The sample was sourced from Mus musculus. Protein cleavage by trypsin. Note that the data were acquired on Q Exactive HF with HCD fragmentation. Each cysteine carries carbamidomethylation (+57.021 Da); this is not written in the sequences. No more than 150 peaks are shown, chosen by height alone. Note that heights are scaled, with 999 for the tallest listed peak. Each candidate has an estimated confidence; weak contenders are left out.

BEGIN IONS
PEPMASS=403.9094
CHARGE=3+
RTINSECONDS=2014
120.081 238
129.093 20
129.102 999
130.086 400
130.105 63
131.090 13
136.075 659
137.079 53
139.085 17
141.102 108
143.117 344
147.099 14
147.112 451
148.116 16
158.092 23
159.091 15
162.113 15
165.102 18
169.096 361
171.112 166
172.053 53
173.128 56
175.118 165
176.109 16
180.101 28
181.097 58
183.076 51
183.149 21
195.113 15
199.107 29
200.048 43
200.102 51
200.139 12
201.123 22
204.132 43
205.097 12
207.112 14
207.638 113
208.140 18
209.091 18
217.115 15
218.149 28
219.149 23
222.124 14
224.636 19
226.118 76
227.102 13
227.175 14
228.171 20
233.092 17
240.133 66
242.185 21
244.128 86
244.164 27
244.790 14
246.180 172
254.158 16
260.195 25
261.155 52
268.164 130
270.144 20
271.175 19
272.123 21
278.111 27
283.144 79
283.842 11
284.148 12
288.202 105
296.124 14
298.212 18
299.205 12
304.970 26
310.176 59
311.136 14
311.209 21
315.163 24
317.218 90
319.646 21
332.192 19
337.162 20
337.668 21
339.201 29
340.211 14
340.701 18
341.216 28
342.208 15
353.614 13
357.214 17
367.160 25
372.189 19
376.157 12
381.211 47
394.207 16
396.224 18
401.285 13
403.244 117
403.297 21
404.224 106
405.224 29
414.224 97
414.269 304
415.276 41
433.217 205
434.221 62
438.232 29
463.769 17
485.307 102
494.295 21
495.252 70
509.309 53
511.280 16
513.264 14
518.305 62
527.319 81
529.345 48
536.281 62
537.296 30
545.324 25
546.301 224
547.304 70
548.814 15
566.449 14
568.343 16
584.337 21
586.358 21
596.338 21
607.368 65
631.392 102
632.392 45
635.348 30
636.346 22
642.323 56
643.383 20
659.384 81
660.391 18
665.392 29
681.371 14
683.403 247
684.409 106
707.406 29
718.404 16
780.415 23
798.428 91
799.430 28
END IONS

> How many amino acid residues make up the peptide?
Its length is 12 residues.

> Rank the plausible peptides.
IGLKDPTAPAVK, probability 99%

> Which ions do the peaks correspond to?
129.102 y1-H2O | 130.086 y1-NH3 | 130.105 y1-H2O isotope | 131.090 y1-NH3 isotope | 143.117 a2 | 147.112 y1 | 148.116 y1 isotope | 171.112 b2 | 207.638 y4^2+ | 208.140 y4^2+ isotope | 228.171 y2-H2O | 240.133 int. APA | 246.180 y2 | 268.164 int. PAV | 270.144 int. PTA | 299.205 y3-H2O | 317.218 y3 | 339.201 int. APAV | 342.208 y7^2+ | 357.214 int. LKD | 414.269 y4 | 438.232 int. PTAPA | 463.769 y9^2+ | 485.307 y5 | 509.309 b5-H2O | 527.319 b5 | 548.814 y11^2+ | 568.343 y6-H2O | 586.358 y6 | 665.392 y7-H2O | 683.403 y7 | 684.409 y7 isotope | 707.406 b7-H2O | 780.415 y8-H2O | 798.428 y8 | 799.430 y8 isotope

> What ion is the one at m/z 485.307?
Assignment for m/z 485.307: y5, i.e. the last 5 residues (APAVK), charge 1+.